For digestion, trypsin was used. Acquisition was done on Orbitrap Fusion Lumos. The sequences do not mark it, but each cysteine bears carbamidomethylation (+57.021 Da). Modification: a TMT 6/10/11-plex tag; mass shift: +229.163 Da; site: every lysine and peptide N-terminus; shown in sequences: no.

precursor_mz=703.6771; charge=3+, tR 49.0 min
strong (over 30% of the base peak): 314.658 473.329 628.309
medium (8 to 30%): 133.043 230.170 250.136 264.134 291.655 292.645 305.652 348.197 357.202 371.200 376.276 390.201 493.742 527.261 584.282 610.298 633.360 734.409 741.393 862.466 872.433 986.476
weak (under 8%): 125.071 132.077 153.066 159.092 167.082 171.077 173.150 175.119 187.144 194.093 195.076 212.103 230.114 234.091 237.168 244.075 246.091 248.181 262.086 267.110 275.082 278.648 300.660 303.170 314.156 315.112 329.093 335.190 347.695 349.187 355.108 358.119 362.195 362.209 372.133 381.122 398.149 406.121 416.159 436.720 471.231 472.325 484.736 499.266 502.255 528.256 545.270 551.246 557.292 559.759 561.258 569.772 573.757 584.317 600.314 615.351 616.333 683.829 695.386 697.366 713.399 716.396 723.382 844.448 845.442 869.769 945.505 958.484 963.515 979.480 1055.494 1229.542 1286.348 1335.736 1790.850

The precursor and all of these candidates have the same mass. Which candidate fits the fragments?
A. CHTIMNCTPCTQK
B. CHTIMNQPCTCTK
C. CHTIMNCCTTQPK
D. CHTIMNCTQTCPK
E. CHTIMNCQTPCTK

D, sequence CHTIMNCTQTCPK.

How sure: 99%
Labelled peaks: imm C(cam) = 133.043, int. TQ-H2O = 212.103, int. TQ = 230.114, cleaved tag = 230.170, int. CT-CO = 234.091, y2++ = 237.168, int. CT-H2O = 244.075, int. MN = 246.091, int. CT = 262.086, b2++ = 264.134, int. NC = 275.082, b3-H2O++ = 305.652, b3++ = 314.658, b4-H2O++ = 362.195, a1 = 362.209, b4++ = 371.200, y1 = 376.276, b1 = 390.201, int. MNC = 406.121, b5++ = 436.720, y2 = 473.329, b6-H2O++ = 484.736, b6++ = 493.742, a2 = 499.266, b2 = 527.261, y11+++ = 528.256, b7++ = 573.757, a3 = 600.314, b3-H2O = 610.298, y3-H2O = 615.351, y3-NH3 = 616.333, b3 = 628.309, y3 = 633.360, a4 = 713.399, y4-H2O = 716.396, b4-H2O = 723.382, y4 = 734.409, b4 = 741.393, y5-H2O = 844.448, y5-NH3 = 845.442, y5 = 862.466, b5 = 872.433, y6-H2O = 945.505, a6 = 958.484, y6 = 963.515, b6 = 986.476, b8-H2O = 1229.542